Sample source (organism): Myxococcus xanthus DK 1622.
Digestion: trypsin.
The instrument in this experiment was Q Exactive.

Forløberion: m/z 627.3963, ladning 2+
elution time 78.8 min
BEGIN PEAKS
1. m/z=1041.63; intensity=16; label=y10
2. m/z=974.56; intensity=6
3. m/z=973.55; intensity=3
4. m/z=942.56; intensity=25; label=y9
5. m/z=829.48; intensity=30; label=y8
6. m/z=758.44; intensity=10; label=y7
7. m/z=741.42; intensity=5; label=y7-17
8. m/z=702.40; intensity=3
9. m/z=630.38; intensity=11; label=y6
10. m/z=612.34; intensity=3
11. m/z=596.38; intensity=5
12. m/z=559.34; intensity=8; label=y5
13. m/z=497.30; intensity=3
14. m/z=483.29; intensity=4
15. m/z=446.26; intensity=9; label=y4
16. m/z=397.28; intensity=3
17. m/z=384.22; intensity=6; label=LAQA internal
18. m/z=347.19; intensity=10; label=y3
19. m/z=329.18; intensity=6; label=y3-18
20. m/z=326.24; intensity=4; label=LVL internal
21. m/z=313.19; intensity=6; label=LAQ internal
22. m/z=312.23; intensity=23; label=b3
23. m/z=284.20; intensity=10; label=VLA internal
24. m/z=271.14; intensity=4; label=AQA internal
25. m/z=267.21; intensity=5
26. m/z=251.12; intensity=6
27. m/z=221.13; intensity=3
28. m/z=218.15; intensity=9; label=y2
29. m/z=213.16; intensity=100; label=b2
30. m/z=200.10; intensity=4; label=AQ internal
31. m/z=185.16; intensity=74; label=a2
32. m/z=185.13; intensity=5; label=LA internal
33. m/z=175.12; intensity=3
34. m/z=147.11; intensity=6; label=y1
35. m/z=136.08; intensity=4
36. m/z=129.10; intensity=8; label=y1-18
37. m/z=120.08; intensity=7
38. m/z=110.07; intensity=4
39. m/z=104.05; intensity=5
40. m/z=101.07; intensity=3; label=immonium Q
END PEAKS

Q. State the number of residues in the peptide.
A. A total of 12 residues.

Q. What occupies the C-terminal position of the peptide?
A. K = lysine.

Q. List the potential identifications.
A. VLVLAQALVEAK
Match probability: 99%